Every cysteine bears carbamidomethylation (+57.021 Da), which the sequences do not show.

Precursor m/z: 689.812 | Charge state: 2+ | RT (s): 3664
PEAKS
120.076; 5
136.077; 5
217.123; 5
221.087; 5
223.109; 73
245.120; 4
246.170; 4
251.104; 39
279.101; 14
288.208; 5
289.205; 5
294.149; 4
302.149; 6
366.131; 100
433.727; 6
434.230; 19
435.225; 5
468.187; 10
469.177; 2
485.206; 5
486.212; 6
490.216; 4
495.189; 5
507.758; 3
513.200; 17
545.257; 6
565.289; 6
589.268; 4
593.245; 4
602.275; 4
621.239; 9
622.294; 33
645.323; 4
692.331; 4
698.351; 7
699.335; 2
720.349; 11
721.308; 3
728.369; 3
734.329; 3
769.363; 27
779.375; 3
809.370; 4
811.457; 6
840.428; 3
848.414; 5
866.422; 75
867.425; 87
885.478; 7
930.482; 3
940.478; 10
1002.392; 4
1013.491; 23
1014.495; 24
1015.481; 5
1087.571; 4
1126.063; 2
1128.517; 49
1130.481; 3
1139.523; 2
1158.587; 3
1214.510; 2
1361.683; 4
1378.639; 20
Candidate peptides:
1. SYDFPFGMGMVK - 99%
Mods: none
Chemical formula: C64H91N13O17S2
Share of listed intensity explained: 59%
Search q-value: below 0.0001
Protein: Solute carrier family 23 member 1 (Slc23a1, Q9Z2J0)
Species: Mus musculus
Residues whose order the peaks leave open: S1-Y2, M8-G9, M10-K12
Ion assignments: 565.289 (y5), 622.294 (y6), 769.363 (y7), 866.422 (y8), 1013.491 (y9), 1128.517 (y10), 251.104 (b2), 366.131 (b3), 513.200 (b4), 1002.392 (b9), 495.189 (b4-H2O), 1214.510 (b11-H2O), 223.109 (a2), 302.149 (PFG internal), 136.077 (Imm-Y), 1014.495 (y9 13C)

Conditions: Source species: Mus musculus. Sample details: material: kidney. Proteins were proteolysed with trypsin. Spectrometer: TripleTOF 5600.